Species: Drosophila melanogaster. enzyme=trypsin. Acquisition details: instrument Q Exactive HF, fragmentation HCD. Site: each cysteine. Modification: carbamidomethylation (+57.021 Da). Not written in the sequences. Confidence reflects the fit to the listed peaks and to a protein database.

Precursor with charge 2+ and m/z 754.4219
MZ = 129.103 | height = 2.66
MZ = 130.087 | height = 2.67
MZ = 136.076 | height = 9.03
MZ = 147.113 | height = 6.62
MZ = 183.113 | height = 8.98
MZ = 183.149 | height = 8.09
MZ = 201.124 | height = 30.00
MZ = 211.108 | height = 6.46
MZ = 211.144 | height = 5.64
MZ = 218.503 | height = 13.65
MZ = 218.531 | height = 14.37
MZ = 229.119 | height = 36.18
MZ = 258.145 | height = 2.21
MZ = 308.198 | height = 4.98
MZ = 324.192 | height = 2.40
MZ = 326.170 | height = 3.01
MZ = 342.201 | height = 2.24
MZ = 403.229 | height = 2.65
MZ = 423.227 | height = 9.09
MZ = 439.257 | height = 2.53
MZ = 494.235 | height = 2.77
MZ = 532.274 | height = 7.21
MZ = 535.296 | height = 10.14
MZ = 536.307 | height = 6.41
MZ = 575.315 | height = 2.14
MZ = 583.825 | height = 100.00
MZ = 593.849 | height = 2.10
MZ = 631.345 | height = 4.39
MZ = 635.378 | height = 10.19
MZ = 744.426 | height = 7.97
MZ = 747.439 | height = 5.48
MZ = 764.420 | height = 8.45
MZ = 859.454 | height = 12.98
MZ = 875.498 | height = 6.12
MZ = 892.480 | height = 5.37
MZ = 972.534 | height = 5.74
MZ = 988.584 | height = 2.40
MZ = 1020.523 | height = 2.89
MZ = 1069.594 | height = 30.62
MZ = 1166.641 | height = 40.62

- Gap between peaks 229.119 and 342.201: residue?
  Observed difference: 113.082. Matching residue: leucine or isoleucine (L/I). Residue mass: 113.084.

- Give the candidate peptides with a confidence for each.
  1. EVLPPIDLVEQQK (99%)

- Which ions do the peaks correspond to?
  129.103 y1-H2O+, 130.087 y1-NH3+, 147.113 y1+, 183.149 int. LP-CO, 201.124 a2+, 211.108 b2-H2O+, 211.144 int. LP, 229.119 b2+, 258.145 y2-NH3+, 308.198 int. LPP, 324.192 b3-H2O+, 326.170 int. PID, 342.201 b3+, 403.229 y3+, 423.227 int. PPID, 439.257 b4+, 532.274 y4+, 535.296 y9++, 536.307 b5+, 575.315 y10-NH3++, 583.825 y10++, 631.345 y5+, 635.378 int. PPIDLV, 744.426 y6+, 764.420 b7+, 859.454 y7+, 972.534 y8+, 1069.594 y9+, 1166.641 y10+

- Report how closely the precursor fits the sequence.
  With a calculated m/z of 754.4220, the error comes to -0.1 ppm.

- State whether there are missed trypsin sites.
  No, none.

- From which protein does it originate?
  NADH dehydrogenase [ubiquinone] 1 alpha subcomplex subunit 7 (ND-B14.5A, Q8SYB3), residues 65 to 77.

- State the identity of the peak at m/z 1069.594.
  Assignment for m/z 1069.594: y9+, i.e. the last 9 residues (PIDLVEQQK), charge 1+.